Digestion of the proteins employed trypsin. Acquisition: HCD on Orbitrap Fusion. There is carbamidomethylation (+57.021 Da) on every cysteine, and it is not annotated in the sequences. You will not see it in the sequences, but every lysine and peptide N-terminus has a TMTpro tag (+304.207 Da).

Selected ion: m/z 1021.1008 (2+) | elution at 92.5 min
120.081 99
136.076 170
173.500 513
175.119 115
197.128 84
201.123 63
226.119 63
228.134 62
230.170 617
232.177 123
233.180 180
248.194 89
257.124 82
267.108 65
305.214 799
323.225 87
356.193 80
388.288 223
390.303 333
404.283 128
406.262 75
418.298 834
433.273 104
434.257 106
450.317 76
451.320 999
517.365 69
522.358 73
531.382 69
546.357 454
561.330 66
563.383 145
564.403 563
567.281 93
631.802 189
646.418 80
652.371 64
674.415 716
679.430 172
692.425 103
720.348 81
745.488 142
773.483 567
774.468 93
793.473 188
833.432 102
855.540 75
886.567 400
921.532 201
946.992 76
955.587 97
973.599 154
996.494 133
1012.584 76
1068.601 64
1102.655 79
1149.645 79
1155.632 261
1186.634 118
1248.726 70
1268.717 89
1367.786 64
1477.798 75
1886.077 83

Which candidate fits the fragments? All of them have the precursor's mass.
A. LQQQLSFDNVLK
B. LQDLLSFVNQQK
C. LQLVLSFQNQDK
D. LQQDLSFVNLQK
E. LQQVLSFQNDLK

Selected: E, LQQVLSFQNDLK.

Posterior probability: 99%
Peak annotations:
imm. F	120.081
internal LS	201.123
internal QV	228.134
internal QQ	257.124
intact tag	305.214
internal QQV	356.193
a1	390.303
b1	418.298
y1	451.320
b2	546.357
y2	564.403
a3	646.418
b3	674.415
y3	679.430
a4	745.488
b4	773.483
y4	793.473
b5	886.567
y5	921.532
b6-H2O	955.587
b6	973.599
parent-NH3++	1012.584
y6	1068.601
b7-H2O	1102.655
y7	1155.632
b8	1248.726
y8	1268.717
y9	1367.786
b10	1477.798